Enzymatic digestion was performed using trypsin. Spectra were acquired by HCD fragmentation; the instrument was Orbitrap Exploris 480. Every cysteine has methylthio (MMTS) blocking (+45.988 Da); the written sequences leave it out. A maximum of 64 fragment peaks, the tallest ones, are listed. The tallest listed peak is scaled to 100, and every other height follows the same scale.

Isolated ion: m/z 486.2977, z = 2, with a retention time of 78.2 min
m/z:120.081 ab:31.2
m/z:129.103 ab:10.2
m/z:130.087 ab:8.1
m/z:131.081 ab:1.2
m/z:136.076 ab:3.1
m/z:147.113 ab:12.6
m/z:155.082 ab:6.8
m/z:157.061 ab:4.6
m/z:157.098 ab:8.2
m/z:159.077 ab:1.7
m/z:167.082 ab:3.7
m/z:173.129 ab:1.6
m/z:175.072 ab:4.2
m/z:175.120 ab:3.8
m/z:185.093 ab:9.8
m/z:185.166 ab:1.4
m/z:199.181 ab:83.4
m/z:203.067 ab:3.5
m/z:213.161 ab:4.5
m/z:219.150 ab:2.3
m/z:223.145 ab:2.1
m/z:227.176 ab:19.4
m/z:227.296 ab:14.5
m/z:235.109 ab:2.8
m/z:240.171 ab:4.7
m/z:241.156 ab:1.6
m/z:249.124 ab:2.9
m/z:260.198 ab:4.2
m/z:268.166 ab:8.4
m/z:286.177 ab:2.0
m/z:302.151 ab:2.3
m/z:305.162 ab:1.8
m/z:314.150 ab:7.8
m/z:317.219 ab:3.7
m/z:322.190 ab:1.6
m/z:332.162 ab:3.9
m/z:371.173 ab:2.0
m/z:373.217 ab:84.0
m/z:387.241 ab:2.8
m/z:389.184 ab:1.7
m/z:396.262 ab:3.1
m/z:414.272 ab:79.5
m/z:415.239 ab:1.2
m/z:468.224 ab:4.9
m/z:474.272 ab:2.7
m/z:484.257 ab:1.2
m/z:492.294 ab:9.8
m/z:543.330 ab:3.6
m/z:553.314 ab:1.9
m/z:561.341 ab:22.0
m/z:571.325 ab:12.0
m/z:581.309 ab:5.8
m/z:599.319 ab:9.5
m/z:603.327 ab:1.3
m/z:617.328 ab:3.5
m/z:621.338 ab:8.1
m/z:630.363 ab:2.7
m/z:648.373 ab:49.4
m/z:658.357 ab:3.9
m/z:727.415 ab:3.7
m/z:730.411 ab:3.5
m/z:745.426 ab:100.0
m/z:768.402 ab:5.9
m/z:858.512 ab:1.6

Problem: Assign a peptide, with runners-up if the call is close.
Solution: ILPSFPGIK
Probability: 99%
Other possibilities: -

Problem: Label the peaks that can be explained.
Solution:
Imm-F	120.081
y(1)-H2O	129.103
y(1)-NH3	130.087
y(1)	147.113
int. PG	155.082
int. PS-CO	157.098
int. PS-H2O	167.082
int. PS	185.093
a(2)	199.181
b(2)	227.176
int. SF	235.109
y(2)	260.198
int. PGI	268.166
int. FPG	302.151
int. PSF-H2O	314.150
y(3)	317.219
int. PSF	332.162
y(7)++	373.217
int. SFPG	389.184
y(4)-H2O	396.262
y(4)	414.272
y(5)	561.341
int. PSFPGI	599.319
y(6)-H2O	630.363
y(6)	648.373
y(7)-H2O	727.415
y(7)	745.426
y(8)	858.512

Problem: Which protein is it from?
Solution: Putative acetyl-CoA carboxylase biotin-containing subunit (BLP2, Q8GRT9), residues 252 to 260; it is shared, with other genes numbering 1.

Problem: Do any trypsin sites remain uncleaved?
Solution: None present.